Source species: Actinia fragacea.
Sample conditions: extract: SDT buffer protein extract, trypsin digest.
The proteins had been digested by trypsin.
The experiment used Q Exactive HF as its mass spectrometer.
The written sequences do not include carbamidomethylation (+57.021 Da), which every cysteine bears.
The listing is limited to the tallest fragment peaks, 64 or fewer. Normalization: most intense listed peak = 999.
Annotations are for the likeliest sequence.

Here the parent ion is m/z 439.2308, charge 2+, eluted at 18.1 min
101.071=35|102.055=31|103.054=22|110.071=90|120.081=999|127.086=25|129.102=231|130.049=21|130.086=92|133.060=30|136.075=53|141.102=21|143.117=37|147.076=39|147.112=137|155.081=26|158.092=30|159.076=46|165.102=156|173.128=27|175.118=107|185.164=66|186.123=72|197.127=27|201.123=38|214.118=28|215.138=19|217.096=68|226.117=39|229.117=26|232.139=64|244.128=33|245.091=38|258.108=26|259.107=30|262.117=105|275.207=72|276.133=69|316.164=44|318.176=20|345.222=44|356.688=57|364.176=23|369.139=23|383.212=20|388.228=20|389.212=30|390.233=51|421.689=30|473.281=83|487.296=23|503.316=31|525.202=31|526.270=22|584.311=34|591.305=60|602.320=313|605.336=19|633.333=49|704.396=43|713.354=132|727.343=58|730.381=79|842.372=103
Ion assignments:
101.071  imm. Q
102.055  imm. E
120.081  imm. F
158.092  y1-NH3
175.118  y1
232.139  y2
258.108  internal-QE
259.107  b2-NH3
276.133  b2
345.222  y3
356.688  y6-H2O++
473.281  y4
584.311  y5-H2O
602.320  y5
713.354  y6-NH3
730.381  y6
Top candidate: FQEQIGR, near certain, 99%
Modifications: none | Formula: C38H60N12O12 | Backbone bonds with an ion: 6 of 6 | Cleavage: one end was not made by the enzyme